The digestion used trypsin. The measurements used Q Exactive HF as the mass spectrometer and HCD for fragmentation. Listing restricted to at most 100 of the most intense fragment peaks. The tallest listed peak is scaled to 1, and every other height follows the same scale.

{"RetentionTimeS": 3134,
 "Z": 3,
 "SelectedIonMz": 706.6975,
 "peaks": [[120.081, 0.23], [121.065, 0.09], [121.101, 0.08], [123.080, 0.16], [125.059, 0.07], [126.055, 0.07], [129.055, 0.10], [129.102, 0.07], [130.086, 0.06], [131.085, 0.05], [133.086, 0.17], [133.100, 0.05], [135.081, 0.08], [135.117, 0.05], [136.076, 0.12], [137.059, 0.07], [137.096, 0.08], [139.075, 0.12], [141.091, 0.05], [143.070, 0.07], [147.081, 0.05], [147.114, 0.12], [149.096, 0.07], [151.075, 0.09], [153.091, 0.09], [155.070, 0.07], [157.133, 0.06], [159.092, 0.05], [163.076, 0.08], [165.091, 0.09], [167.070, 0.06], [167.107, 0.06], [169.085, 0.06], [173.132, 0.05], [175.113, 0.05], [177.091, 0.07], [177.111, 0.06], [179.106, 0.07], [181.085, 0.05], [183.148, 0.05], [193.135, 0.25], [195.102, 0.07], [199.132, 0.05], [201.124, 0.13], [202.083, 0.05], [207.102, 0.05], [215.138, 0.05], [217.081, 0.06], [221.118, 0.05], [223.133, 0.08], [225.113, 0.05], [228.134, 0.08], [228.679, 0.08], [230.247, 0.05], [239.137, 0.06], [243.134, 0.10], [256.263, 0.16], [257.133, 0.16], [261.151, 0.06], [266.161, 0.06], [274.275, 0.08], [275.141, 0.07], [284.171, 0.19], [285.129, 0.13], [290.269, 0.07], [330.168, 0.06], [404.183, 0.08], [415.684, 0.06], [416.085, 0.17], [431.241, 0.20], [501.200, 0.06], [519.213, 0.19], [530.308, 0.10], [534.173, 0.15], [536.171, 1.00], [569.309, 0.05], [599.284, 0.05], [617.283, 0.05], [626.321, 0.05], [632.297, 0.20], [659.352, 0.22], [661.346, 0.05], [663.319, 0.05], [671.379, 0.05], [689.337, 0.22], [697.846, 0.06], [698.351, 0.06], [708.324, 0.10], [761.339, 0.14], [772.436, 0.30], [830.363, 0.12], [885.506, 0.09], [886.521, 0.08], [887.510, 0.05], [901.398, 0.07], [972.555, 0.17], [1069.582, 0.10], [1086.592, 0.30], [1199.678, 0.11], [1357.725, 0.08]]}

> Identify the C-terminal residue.
That is lysine (K).

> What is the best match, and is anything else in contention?
(+42.01)-M(+15.99)LTDLESAINSLIEVFHK
Probability correct: 99%

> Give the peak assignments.
- 772.436: y6
- 1086.592: y9
- 120.081: Imm-F
- 659.352: y5
- 632.297: b5
- 431.241: y3
- 284.171: y2
- 519.213: b4
- 972.555: y8
- 761.339: b6
- 285.129: b2-18
- 830.363: b7-18
- 147.114: y1
- 1199.678: y10
- 530.308: y4
- 404.183: b3
- 901.398: b8-18
- 129.102: y1-18
- 275.141: a2
- 266.161: y2-18
- 501.200: b4-18
- 130.086: y1-17
- 330.168: internal-LTD

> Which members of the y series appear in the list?
y1, y2, y3, y4, y5, y6, y8, y9 and y10.

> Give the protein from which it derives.
Protein S100 (S100A8, C3S7K5), residues 1 to 18.

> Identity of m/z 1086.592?
m/z 1086.592 corresponds to y9, i.e. the last 9 residues (NSLIEVFHK), charge 1+.